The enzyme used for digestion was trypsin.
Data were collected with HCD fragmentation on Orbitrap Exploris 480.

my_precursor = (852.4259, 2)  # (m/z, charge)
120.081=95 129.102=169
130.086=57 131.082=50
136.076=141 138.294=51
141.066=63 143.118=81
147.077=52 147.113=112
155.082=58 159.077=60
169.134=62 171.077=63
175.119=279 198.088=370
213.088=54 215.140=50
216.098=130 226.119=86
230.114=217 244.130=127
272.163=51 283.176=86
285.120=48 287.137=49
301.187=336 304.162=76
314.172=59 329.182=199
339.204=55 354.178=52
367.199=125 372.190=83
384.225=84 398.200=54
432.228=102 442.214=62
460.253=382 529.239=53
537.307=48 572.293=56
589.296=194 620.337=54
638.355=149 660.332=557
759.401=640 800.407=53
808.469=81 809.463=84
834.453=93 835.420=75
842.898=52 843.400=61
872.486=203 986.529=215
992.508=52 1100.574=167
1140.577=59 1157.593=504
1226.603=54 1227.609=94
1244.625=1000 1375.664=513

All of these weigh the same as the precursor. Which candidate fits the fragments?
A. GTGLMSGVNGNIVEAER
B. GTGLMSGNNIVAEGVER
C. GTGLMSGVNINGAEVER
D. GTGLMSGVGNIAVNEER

GTGLMSGNNIVAEGVER (B). Matched b and y ions per candidate: 9 for A, 15 for B, 10 for C and 9 for D.

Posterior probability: 0.99
Interpreted peaks: y12 = 1244.625 | y7 = 759.401 | y6 = 660.332 | y13 = 1375.664 | y11 = 1157.593 | y4 = 460.253 | b3-18 = 198.088 | a4 = 301.187 | y1 = 175.119 | y9 = 986.529 | y8 = 872.486 | b4 = 329.182 | y5 = 589.296 | y10 = 1100.574 | b3 = 216.098 | y12-17 = 1227.609 | y2 = 304.162 | b2-18 = 141.066 | b5-18 = 442.214 | b2 = 159.077 | y11-17 = 1140.577 | b6-18 = 529.239 | int. TGL = 272.163 | a2 = 131.082 | y2-17 = 287.137